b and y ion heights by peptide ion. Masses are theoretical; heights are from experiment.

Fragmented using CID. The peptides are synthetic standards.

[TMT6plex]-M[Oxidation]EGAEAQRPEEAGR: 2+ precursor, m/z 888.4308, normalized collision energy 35
	303.178 666 (y3)
	432.220 777 (y4)
	506.248 444 (b2)
	635.810 777 (y12^2+)
	658.315 777 (y6)
	672.824 777 (b10^2+)
	700.332 333 (y13^2+)
	763.349 777 (b5)
	801.375 333 (b13^2+)
	814.417 333 (y7)
	834.386 111 (b6)
	1013.512 777 (y9)
	1118.546 444 (b8)
	1270.613 777 (y12)
	1344.641 999 (b10)
	1473.684 555 (b11)

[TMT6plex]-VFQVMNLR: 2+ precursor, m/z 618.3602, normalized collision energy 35
	175.119 40 (y1)
	288.203 50 (y2)
	329.239 420 (b1)
	402.246 50 (y3)
	476.307 210 (b2)
	533.286 130 (y4)
	632.355 140 (y5)
	703.434 559 (b4)
	760.413 210 (y6)
	834.474 290 (b5)
	907.482 999 (y7)
	948.517 400 (b6)
	1061.602 220 (b7)

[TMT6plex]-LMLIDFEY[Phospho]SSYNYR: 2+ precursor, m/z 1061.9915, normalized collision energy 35
	338.182 20 (y2)
	343.254 160 (b1)
	452.225 50 (y3)
	474.295 340 (b2)
	587.379 360 (b3)
	615.289 50 (y4)
	700.463 310 (b4)
	702.321 100 (y5)
	712.264 10 (y10^2+)
	768.806 20 (y11^2+)
	789.353 80 (y6)
	815.490 999 (b5)
	825.348 10 (y12^2+)
	890.868 30 (y13^2+)
	962.558 230 (b6)
	1032.382 210 (y7)
	1091.601 190 (b7)
	1161.425 30 (y8)
	1308.493 749 (y9)
	1334.630 80 (b8)
	1421.662 40 (b9)
	1423.520 380 (y10)
	1536.604 160 (y11)
	1649.688 130 (y12)
	1780.729 90 (y13)
	1785.801 40 (b12)
	1948.864 20 (b13)